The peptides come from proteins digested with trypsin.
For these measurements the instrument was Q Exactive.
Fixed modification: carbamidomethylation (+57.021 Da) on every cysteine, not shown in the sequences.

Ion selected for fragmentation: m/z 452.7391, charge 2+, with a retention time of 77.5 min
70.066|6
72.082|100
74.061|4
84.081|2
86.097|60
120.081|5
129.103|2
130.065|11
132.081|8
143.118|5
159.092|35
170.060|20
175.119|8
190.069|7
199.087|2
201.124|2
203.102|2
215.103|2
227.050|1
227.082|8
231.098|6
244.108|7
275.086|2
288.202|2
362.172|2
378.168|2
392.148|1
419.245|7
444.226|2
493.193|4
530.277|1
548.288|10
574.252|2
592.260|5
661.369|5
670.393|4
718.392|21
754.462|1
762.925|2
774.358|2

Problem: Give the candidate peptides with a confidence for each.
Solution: WGIEMLR (0.99)

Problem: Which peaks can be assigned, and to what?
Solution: 175.119 = y1 +R, 288.202 = y2 +L, 419.245 = y3 +M, 548.288 = y4 +E, 661.369 = y5 +I, 718.392 = y6 +G, 244.108 = b2 +WG, 530.277 = y4-H2O, 444.226 = parent-NH3(2+), 86.097 = L/I immonium, 159.092 = W immonium

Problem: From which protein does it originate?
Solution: L-lactate dehydrogenase (Cytochrome) (Pden_4075, A1B9E7), residues 193 to 199.

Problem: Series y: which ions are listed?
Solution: y1, y2, y3, y4, y5 and y6.

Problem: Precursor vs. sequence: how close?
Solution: Referenced to the computed m/z of 452.7391, the error is 0.0 ppm.